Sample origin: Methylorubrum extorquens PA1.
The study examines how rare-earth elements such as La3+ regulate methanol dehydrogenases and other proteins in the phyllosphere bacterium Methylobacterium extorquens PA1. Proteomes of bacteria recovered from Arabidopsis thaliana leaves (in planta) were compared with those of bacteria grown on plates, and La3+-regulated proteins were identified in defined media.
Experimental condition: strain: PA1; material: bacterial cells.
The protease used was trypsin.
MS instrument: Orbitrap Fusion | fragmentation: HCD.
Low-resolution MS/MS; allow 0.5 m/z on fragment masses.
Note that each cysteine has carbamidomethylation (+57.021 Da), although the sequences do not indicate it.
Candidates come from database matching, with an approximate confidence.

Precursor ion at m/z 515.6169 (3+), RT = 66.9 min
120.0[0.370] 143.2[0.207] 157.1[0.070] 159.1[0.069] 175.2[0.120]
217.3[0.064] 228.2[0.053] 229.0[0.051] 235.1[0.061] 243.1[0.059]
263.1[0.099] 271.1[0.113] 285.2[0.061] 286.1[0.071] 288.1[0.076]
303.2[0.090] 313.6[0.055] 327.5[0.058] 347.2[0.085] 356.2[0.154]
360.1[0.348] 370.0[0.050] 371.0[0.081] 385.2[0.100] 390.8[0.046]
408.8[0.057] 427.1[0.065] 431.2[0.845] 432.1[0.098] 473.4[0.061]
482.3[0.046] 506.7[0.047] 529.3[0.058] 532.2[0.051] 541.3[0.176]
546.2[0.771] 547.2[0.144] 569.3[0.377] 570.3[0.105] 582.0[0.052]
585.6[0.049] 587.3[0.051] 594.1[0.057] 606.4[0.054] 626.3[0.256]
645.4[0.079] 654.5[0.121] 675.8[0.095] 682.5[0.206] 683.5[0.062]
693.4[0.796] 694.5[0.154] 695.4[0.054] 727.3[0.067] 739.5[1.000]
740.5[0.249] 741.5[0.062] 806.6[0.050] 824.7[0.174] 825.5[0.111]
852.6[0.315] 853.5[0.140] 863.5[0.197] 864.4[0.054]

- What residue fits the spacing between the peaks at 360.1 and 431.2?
  Gap of 71.1 observed, consistent with residue mass 71.0 for alanine (A).

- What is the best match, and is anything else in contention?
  {"MRAPIIGIFDAGGAR": 0.99}

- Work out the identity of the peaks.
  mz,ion
175.2,y1
303.2,y3
360.1,y4
431.2,y5
546.2,y6
693.4,y7
347.2,y7^2+
806.6,y8
863.5,y9
288.1,b2
569.3,b5
682.5,b6
739.5,b7
852.6,b8
427.1,b8^2+
228.2,y2-H2O
529.3,y6-NH3
271.1,b2-NH3
541.3,a5
654.5,a6
120.0,Imm-F
432.1,y5 isotope
547.2,y6 isotope
570.3,b5 isotope
683.5,b6 isotope
694.5,y7 isotope
740.5,b7 isotope
853.5,b8 isotope
864.4,y9 isotope

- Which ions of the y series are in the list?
  y1, y3, y4, y5, y6, y7, y8 and y9.

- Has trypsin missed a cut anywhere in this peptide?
  Count: 1. Location: after R2.